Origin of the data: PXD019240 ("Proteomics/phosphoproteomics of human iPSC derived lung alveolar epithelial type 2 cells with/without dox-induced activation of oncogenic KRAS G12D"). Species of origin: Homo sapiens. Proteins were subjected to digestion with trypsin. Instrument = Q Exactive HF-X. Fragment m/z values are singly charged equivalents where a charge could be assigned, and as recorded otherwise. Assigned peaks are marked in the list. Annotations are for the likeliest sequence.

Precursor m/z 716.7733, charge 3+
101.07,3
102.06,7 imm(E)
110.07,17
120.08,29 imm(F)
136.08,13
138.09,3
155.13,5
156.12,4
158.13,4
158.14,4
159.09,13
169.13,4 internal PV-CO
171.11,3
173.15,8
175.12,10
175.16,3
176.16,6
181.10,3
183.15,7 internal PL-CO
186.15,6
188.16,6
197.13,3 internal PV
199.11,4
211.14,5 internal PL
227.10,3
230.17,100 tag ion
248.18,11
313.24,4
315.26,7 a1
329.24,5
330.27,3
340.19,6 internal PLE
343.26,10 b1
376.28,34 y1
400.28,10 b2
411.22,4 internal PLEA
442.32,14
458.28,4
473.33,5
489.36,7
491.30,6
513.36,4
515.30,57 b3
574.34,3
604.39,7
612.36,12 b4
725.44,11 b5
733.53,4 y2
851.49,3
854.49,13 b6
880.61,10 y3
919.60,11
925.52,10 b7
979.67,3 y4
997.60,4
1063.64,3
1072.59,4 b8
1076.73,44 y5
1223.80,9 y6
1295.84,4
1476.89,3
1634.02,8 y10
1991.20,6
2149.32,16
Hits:
1. [TMT6plex]-LGDPLEAFPVFK[TMT6plex]K[TMT6plex], probability 99%
Mods: a TMT 6/10/11-plex tag on the N-terminus, a TMT 6/10/11-plex tag on K12 and a TMT 6/10/11-plex tag on K13 | Theoretical neutral mass: 2147.2963 Da | Share of listed intensity explained: 63% | Backbone bonds with an ion: 12 of 12 | Organism: Homo sapiens | Order not shown by the fragments: none